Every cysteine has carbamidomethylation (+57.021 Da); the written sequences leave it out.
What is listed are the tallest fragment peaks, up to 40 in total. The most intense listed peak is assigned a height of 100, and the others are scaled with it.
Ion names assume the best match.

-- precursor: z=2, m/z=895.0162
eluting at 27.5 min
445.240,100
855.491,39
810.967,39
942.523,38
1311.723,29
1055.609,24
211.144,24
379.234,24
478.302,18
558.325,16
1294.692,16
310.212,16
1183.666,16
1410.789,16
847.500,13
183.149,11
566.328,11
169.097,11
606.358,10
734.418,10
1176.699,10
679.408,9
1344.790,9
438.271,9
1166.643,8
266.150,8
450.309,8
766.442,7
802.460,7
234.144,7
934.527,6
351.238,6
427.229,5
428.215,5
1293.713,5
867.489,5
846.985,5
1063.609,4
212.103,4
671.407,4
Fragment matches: b2 169.097 | PL-28 internal 183.149 | PL internal 211.144 | PN internal 212.103 | y2 234.144 | b3 266.150 | PLV internal 310.212 | a4 351.238 | b4 379.234 | y4-18 427.229 | y4-17 428.215 | PLVQ internal 438.271 | y4 445.240 | a5 450.309 | b5 478.302 | y5 558.325 | PLVQQ internal 566.328 | b6 606.358 | y6 671.407 | PLVQQL internal 679.408 | b7 734.418 | y15-17(2+) 802.460 | y15(2+) 810.967 | b8 847.500 | y8 855.491 | b9 934.527 | y9 942.523 | y10 1055.609 | y11-17 1166.643 | y11 1183.666 | y12-18 1293.713 | y12-17 1294.692 | y12 1311.723 | b13 1344.790 | y13 1410.789
Assignment: PAPLVQQLSPSLLPNSK
Confidence in the match: firm, 99%
Runners-up: -
Modifications: none | Error: +1.9 ppm | Backbone bonds with an ion: 12 of 16 | From protein: ATPase MORC2 (MORC2, Q9Y6X9) | Position in protein: 688-704 | Protein's organism: Homo sapiens | Observed mass: 1788.018 Da | Order not shown by the fragments: P1-A2, P10-S11, P14-N15, S16-K17

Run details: The sample was sourced from Homo sapiens. Experimental condition: run type: fraction series; strain: HEK293; material: cells; fraction: 21. The digestion used trypsin. Fragmentation was done with HCD.